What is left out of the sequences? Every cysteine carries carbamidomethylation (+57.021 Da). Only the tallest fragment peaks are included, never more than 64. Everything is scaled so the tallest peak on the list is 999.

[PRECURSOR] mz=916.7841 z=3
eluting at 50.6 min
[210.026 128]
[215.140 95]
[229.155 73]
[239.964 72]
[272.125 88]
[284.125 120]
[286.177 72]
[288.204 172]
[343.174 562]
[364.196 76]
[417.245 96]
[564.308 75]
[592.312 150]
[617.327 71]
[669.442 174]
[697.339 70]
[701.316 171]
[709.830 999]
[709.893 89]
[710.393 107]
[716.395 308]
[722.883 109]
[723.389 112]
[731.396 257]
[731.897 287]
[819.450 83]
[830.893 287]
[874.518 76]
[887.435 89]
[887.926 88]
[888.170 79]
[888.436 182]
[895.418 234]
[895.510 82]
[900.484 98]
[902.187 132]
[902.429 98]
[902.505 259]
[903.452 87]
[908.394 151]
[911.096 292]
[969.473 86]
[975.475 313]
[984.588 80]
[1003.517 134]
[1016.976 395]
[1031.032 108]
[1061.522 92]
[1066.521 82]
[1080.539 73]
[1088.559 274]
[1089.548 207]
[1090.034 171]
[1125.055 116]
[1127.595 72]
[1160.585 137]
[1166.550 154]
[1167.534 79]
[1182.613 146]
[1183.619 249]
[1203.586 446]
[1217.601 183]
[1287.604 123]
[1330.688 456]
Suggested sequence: RADVRETTGWMDLELSGDVAEIER [90%]
Modifications: none
Calculated monoisotopic mass: 2747.3185 Da
Precursor mass error: +4.4 ppm
Explained intensity: 49%
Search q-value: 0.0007
Organism: Candidatus Nitrospira
Measured neutral mass: 2747.330 Da
Residues the ladder does not order: R1-D3, V4-E6, T7-D12, G17-D18, A20-E21, I22-E23
Fragment annotation: [(272.125, "internal GDV"), (343.174, "b3"), (364.196, "b6^2+"), (417.245, "y3"), (617.327, "y5"), (701.316, "b12-NH3^2+"), (709.830, "b12^2+"), (716.395, "y6"), (830.893, "b14^2+"), (887.435, "b15^2+"), (888.436, "y8"), (969.473, "b9-NH3"), (975.475, "y9"), (1016.976, "b18^2+"), (1088.559, "y10"), (1166.550, "b21^2+"), (1203.586, "y21^2+"), (1217.601, "y11"), (1287.604, "b23^2+"), (1330.688, "y12")]

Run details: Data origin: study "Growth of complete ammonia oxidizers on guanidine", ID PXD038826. The sample is from Candidatus Nitrospira inopinata. The peptides result from digestion with trypsin. Instrument used: Q Exactive HF. Fragmentation used: HCD.